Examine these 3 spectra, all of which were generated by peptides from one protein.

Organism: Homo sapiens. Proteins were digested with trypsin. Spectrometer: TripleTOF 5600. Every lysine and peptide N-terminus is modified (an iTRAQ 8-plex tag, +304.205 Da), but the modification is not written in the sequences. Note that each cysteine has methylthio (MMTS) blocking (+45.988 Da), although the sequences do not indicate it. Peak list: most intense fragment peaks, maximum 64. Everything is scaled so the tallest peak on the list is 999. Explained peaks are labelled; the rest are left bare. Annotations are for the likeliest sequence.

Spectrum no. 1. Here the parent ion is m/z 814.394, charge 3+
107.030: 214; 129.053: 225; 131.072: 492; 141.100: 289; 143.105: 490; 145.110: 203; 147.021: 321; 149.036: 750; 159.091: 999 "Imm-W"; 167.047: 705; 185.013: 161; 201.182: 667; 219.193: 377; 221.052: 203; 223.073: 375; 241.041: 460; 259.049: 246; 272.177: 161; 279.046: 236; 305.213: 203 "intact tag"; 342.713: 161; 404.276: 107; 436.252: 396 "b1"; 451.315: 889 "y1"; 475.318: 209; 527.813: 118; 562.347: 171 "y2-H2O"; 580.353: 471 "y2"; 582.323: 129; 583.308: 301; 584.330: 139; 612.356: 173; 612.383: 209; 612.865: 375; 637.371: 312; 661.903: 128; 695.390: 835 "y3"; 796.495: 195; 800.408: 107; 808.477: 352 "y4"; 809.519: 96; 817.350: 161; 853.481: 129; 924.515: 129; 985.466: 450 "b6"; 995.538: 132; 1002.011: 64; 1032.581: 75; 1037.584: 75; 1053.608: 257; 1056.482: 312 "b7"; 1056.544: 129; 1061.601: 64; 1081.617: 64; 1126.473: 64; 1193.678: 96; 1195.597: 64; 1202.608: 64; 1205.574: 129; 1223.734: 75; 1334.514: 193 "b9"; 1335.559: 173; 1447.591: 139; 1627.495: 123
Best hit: MFSEADACELWIDEK
Confidence: confident, 99%

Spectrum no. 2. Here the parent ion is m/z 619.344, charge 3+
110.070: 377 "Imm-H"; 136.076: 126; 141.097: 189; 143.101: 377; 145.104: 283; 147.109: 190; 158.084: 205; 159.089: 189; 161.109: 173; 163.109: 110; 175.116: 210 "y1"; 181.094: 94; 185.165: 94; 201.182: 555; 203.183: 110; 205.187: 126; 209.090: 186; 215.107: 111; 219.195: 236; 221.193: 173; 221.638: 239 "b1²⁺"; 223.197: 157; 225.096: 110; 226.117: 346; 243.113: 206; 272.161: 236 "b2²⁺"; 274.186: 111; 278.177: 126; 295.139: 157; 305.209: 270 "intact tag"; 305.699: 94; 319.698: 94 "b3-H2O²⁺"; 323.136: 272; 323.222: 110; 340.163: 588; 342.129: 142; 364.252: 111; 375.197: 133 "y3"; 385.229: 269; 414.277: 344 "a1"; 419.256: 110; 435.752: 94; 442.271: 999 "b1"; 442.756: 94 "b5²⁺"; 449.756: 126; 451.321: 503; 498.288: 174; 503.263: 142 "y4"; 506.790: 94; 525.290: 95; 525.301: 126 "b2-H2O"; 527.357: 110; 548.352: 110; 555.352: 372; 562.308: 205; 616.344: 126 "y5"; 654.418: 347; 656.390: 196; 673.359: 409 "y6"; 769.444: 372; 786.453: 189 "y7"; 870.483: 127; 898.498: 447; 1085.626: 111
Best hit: HTLVEADIGIQAER
Confidence: confident, 99%

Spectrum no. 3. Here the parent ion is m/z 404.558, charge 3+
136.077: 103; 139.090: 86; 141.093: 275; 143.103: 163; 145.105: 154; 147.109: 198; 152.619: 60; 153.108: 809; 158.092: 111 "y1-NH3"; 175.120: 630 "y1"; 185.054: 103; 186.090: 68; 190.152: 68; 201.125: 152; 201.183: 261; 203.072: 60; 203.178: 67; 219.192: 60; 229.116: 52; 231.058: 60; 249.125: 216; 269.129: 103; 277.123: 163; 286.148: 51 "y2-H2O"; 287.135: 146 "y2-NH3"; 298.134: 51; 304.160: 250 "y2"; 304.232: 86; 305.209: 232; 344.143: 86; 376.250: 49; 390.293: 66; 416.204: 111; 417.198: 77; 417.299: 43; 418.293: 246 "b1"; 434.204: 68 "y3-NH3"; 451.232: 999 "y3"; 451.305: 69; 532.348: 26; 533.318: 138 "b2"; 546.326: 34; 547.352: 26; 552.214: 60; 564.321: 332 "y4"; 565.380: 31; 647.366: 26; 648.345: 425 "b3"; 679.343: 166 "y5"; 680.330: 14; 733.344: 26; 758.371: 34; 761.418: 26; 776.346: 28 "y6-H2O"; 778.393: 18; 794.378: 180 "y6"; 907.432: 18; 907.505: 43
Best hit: IDDIFER
Confidence: confident, 99%

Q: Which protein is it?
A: Spectrin beta chain, non-erythrocytic 1 (SPTBN1, Q01082).